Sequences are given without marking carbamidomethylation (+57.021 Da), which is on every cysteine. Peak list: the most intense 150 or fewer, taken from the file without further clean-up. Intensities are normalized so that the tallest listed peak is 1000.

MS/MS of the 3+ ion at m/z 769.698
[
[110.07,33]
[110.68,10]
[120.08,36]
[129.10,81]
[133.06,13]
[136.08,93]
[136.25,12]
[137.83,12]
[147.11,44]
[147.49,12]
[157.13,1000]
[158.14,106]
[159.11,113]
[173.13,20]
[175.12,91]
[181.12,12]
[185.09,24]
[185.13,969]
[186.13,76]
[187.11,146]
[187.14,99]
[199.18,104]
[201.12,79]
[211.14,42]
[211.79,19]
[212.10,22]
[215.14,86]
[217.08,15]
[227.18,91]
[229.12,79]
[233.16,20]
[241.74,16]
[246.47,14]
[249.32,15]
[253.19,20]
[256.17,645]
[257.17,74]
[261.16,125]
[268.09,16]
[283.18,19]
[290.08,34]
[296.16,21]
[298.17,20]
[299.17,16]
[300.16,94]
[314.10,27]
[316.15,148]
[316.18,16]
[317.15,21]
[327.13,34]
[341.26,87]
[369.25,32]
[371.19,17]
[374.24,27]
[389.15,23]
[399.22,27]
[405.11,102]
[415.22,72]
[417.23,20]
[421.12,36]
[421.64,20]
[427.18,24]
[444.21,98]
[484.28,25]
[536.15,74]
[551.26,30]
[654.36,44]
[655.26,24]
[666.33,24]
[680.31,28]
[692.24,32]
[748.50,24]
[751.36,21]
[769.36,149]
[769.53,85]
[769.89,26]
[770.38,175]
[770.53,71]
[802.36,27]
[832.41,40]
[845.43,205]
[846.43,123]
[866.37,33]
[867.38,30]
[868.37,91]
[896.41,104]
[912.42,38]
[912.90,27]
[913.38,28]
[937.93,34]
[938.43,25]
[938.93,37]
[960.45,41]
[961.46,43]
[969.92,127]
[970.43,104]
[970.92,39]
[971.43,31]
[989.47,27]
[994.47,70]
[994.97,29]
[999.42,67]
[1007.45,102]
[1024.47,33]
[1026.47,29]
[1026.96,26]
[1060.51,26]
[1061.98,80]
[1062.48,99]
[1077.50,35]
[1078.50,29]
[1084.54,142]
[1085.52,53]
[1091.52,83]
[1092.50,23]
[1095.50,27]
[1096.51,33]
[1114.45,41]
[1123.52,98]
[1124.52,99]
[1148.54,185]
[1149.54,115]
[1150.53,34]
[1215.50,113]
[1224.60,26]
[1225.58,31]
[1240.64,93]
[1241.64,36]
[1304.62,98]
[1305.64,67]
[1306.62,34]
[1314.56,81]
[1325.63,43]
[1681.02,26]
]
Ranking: {"ALALDCEMVGVGPKGEESM[+15.9949]AAR": "confident, 99%"}
PTMs: oxidation on M19; Explained intensity: 55%; Bond coverage: 13 of 21; Protein match: RNA exonuclease 4 (REXO4, Q9GZR2); Species: Homo sapiens; Observed mass: 2306.072 Da
Fragment matches: 157.13 [a2] | 158.14 [a2 isotope] | 175.12 [y1] | 185.13 [b2] | 186.13 [b2 isotope] | 201.12 [internal LD-CO] | 217.08 [internal ES] | 229.12 [internal LD] | 256.17 [b3] | 257.17 [b3 isotope] | 283.18 [internal GPK] | 290.08 [internal CE] | 300.16 [internal ALD] | 341.26 [a4] | 369.25 [b4] | 389.15 [internal LDC] | 405.11 [internal DCE] | 421.12 [internal CEM] | 444.21 [internal KGEE] | 484.28 [b5] | 536.15 [internal DCEM] | 551.26 [y5] | 680.31 [y6] | 832.41 [y16++] | 866.37 [y8] | 867.38 [y8 isotope] | 912.42 [y17++] | 937.93 [y18-CH4SO++] | 938.43 [y18-CH4SO++ isotope] | 938.93 [y18-CH4SO++ 2nd isotope] | 969.92 [y18++] | 970.43 [y18++ isotope] | 994.47 [y9] | 1026.47 [y19++] | 1061.98 [y20++] | 1062.48 [y20++ isotope] | 1084.54 [y11-CH4SO] | 1091.52 [y10] | 1148.54 [y11] | 1149.54 [y11 isotope] | 1150.53 [y11 2nd isotope] | 1240.64 [y13-CH4SO] | 1241.64 [y13-CH4SO isotope] | 1304.62 [y13]

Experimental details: This sample is of Homo sapiens origin. The sample: strain: HEK293T; material: cells; method: Q Exactive, data-dependent MS/MS. Proteolysis was carried out with trypsin. Fragmentation mode: HCD.